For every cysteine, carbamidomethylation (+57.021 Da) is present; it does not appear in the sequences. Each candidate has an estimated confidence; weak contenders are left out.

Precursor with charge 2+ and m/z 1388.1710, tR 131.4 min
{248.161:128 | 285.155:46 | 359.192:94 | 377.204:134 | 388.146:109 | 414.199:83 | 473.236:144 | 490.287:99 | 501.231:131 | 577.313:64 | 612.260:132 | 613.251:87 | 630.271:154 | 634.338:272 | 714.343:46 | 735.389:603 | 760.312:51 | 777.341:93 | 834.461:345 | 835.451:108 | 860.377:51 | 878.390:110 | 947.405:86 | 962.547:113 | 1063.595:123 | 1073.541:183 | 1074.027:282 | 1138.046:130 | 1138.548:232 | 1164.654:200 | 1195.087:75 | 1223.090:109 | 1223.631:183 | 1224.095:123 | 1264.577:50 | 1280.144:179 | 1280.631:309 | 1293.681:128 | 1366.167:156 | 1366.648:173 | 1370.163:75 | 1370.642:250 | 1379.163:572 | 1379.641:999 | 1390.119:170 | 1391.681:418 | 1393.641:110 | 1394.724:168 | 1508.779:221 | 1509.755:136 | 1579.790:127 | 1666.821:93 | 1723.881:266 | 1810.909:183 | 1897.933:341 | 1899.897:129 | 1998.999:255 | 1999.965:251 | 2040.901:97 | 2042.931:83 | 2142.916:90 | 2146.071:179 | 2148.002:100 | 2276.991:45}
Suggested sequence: SENGLEFTSSGSANTETTKVTGSLETK (secure)
Mods: none
Formula: C114H187N31O49
Share of listed intensity explained: 71%
Organism: Homo sapiens
Observed mass: 2774.327 Da
Assignments:
y2	248.161
y3	377.204
y4	490.287
y5	577.313
y6	634.338
y7	735.389
y8	834.461
y9	962.547
y10	1063.595
y11	1164.654
y12	1293.681
y13	1394.724
y14	1508.779
y15	1579.790
y16	1666.821
y17	1723.881
y18	1810.909
y19	1897.933
y20	1998.999
y21	2146.071
y21 2+	1073.541
y22 2+	1138.046
y24 2+	1223.090
y25 2+	1280.144
b4	388.146
b5	501.231
b6	630.271
b7	777.341
b8	878.390
b20	2040.901
b25 2+	1264.577
y3-H2O	359.192
b6-H2O	612.260
b6-NH3	613.251
b7-NH3	760.312
b8-H2O	860.377
b9-H2O	947.405
a5	473.236
p-H2O 2+	1379.163
p-NH3 2+	1379.641
internal NGL	285.155
internal ENGL	414.199
y22 2+ M+1	1138.548

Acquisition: The sample was sourced from Homo sapiens. Recorded for this sample: strain: HCC1937; material: cells; extract: HLA class I bound peptides (immunoprecipitation); method: Q Exactive. MS2 fragmentation method: HCD.